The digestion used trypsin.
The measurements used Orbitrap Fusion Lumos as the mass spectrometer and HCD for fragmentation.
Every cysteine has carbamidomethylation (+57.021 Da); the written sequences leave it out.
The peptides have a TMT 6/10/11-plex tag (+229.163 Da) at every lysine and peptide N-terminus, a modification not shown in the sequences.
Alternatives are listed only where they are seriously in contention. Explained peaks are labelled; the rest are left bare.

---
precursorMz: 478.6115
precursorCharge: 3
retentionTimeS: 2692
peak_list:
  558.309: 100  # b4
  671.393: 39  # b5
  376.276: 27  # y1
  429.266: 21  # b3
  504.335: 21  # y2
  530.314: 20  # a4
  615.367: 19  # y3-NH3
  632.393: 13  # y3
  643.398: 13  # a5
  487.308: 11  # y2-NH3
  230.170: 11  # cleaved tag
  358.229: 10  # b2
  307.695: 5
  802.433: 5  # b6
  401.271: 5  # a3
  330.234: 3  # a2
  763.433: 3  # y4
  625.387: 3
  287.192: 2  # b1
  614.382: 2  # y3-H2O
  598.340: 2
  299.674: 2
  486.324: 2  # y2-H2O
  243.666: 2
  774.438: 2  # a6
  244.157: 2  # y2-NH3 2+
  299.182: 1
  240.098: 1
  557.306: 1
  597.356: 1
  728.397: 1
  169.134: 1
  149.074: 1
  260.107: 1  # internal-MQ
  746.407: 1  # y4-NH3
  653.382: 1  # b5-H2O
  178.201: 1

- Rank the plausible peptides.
  1. GAAELMQQK (0.99)